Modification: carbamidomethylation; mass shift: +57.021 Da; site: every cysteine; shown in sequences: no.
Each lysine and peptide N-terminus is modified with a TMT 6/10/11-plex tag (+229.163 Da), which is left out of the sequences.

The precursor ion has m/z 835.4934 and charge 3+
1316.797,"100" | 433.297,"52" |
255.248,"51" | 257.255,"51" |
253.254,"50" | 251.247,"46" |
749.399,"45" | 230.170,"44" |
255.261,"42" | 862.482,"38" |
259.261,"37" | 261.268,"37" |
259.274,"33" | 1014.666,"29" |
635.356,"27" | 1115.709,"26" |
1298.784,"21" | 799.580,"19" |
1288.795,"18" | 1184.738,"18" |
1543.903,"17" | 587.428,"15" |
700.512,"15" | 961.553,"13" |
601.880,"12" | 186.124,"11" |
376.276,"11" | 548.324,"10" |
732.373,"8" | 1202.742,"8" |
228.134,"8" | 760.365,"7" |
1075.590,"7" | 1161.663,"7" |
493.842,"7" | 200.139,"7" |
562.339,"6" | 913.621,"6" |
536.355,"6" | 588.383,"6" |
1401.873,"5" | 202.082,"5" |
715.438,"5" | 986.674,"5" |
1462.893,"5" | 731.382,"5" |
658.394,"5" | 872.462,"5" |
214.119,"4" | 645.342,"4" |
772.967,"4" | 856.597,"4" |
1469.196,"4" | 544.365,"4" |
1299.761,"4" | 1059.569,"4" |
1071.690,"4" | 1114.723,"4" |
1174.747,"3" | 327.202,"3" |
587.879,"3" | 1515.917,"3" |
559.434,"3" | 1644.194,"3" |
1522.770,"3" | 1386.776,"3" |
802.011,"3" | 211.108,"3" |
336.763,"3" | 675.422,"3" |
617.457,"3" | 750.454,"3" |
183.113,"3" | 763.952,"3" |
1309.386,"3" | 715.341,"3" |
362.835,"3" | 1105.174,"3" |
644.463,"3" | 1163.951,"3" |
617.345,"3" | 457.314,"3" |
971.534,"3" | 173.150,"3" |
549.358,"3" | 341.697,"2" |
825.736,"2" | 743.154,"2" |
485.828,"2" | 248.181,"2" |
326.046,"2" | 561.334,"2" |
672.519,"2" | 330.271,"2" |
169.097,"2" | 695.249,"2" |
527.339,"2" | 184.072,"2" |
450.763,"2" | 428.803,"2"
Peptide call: KIVGGTTSNINVLNSN[Deamidated]GK
Estimated probability: 0.99
Mods: deamidation on N16
Calculated mass: 2503.4578 Da
Mass error: +0.2 ppm
Bond coverage: 17 of 17
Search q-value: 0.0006
Protein's organism: Mytilus galloprovincialis
Neutral mass: 2503.458 Da
Fragment matches:
184.072,int(SN-H2O)
186.124,int(NV-CO)
200.139,int(NI-CO)
202.082,int(SN)
214.119,int(NV)
228.134,int(NI)
230.170,tag ion
327.202,int(INV)
376.276,y_1
428.803,b_4 2+
433.297,y_2
457.314,b_5 2+
548.324,y_3
549.358,b_7-H2O 2+
559.434,a_1
587.428,b_1
601.880,b_8 2+
617.345,y_4-H2O
635.356,y_4
672.519,a_2
700.512,b_2
715.438,b_10 2+
731.382,y_5-H2O
732.373,y_5-NH3
749.399,y_5
763.952,b_11-NH3 2+
799.580,b_3
856.597,b_4
862.482,y_6
913.621,b_5
961.553,y_7
986.674,a_6
1014.666,b_6
1075.590,y_8
1115.709,b_7
1174.747,a_8
1184.738,b_8-H2O
1202.742,b_8
1288.795,a_9
1298.784,b_9-H2O
1299.761,b_9-NH3
1316.797,b_9
1515.917,a_11
1543.903,b_11

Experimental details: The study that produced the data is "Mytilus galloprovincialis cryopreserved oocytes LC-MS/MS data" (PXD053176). The sample was prepared from Mytilus galloprovincialis. Sample conditions: material: oocytes; multiplexed conditions: seawater control, DMSO 1.5 M, ethylene glycol 1.5 M, each cryoprotectant with flash freezing or monitored slow freezing; fraction: 6. Protease for the digest: trypsin. Spectrometer: LTQ Orbitrap Elite.